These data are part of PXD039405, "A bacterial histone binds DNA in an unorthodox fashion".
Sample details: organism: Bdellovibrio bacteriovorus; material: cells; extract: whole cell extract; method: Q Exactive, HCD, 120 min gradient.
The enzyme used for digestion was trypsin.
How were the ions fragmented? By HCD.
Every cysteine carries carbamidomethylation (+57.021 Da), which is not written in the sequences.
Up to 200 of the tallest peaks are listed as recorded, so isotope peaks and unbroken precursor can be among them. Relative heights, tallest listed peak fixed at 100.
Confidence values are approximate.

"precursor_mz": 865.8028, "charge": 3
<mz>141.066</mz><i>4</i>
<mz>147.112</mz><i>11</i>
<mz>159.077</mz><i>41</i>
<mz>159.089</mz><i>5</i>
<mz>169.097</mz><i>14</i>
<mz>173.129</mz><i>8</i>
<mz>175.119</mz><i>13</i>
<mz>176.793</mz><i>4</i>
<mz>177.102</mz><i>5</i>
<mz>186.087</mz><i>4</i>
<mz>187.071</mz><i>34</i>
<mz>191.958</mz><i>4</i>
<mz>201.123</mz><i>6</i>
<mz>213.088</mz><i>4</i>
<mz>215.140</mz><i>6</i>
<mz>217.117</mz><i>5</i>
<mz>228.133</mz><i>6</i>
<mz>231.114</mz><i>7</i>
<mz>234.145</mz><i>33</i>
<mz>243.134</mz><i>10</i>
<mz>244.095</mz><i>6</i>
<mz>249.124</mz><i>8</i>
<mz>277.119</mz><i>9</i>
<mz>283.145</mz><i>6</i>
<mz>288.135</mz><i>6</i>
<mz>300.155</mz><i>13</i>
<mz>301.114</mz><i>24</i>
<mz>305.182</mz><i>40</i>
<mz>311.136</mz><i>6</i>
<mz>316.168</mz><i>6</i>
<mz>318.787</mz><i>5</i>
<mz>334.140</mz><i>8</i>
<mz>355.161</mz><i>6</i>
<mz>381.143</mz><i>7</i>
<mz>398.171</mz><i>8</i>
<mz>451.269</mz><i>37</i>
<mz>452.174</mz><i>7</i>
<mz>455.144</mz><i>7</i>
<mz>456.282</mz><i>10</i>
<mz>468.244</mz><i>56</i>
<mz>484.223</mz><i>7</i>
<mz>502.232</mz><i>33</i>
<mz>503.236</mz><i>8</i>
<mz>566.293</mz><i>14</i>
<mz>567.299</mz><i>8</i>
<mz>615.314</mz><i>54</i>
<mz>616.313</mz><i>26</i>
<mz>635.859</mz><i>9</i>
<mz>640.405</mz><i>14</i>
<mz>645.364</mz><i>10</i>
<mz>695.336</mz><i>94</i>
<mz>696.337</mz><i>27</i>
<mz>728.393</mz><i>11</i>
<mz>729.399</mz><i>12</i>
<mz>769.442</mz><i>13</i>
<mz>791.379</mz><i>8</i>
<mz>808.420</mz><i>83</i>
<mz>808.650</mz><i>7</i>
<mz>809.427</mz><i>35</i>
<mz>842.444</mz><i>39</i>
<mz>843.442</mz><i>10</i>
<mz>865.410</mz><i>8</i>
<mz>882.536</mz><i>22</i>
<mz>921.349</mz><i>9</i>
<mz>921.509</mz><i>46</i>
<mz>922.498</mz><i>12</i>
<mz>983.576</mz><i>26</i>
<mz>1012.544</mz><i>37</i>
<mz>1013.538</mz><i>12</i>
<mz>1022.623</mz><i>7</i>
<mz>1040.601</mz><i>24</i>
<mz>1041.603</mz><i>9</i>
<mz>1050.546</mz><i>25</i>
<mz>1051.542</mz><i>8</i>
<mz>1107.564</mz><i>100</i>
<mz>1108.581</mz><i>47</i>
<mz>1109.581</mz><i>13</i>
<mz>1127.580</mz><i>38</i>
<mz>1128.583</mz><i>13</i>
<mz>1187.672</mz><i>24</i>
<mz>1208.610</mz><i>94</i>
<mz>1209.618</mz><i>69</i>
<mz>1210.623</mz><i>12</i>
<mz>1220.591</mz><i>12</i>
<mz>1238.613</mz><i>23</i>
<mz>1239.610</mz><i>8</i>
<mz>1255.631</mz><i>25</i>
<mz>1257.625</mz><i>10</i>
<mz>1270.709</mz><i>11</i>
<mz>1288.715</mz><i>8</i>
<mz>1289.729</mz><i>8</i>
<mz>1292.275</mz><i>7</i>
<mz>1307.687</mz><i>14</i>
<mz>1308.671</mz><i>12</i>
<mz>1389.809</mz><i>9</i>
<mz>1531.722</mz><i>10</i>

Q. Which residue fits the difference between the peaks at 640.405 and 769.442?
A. A gap of 129.037 fits glutamate (E), residue mass 129.043.

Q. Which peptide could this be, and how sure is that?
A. KLVDAIELTGFTVTGELIEDYLR [99%]

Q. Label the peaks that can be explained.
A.
175.119: y1
451.269: y3
566.293: y4
695.336: y5
808.420: y6
921.509: y7
1050.546: y8
1107.564: y9
1208.610: y10
1307.687: y11
456.282: b4
640.405: b6
769.442: b7
882.536: b8
983.576: b9
1040.601: b10
1187.672: b11
1288.715: b12
1270.709: b12-H2O
635.859: b12-H2O++
141.066: internal TG-H2O
159.077: internal TG
173.129: internal TV-CO
187.071: internal DA
201.123: internal TV
215.140: internal LT
231.114: internal FT-H2O
243.134: internal IE
249.124: internal FT
300.155: internal DAI
567.299: y4 isotope
696.337: y5 isotope
809.427: y6 isotope
1041.603: b10 isotope
1051.542: y8 isotope
1209.618: y10 isotope
1210.623: y10 2nd isotope
1289.729: b12 isotope

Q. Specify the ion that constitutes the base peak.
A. Peak m/z 1107.564 -> y9: the last 9 residues (GELIEDYLR), charge 1+.

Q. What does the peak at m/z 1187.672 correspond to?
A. Peak m/z 1187.672 -> b11: the first 11 residues (KLVDAIELTGF), charge 1+.

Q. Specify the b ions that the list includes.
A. b4, b6, b7, b8, b9, b10, b11 and b12.

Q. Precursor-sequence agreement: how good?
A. theoretical_mz=865.8021; error=+0.9 ppm.